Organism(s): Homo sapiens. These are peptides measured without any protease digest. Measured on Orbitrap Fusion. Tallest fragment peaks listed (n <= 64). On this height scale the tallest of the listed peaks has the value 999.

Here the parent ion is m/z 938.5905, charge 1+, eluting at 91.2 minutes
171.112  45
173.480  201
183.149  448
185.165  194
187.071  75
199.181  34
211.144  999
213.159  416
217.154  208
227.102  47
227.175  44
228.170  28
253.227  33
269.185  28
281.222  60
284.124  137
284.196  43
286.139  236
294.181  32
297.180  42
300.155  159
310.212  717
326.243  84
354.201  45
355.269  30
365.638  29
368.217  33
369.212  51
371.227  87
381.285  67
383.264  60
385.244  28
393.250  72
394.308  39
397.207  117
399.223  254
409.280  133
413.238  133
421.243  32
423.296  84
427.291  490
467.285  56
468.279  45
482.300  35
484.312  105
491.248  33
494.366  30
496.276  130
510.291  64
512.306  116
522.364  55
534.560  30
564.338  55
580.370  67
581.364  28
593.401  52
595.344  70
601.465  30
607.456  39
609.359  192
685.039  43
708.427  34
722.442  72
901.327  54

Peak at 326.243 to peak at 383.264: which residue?
The difference is 57.021, which corresponds to glycine (G), residue mass 57.021.

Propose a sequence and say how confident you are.
* VLLGEPLVV, 99%

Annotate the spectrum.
{"185.165": "a2", "213.159": "b2", "217.154": "y2", "284.124": "internal GEP", "284.196": "internal LLG", "300.155": "internal LGE", "310.212": "internal PLV", "326.243": "b3", "355.269": "a4", "383.264": "b4", "397.207": "internal LGEP", "409.280": "y4-H2O", "413.238": "internal LLGE", "427.291": "y4", "484.312": "a5", "512.306": "b5", "581.364": "a6", "595.344": "y6-H2O", "609.359": "b6", "708.427": "y7-H2O", "722.442": "b7"}

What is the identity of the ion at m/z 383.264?
The ion observed at m/z 383.264 is b4. It represents the first 4 residues (VLLG), charge 1+.

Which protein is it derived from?
Protein DENND6A (DENND6A, Q8IWF6), residues 289 to 297.

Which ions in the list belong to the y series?
y2 and y4.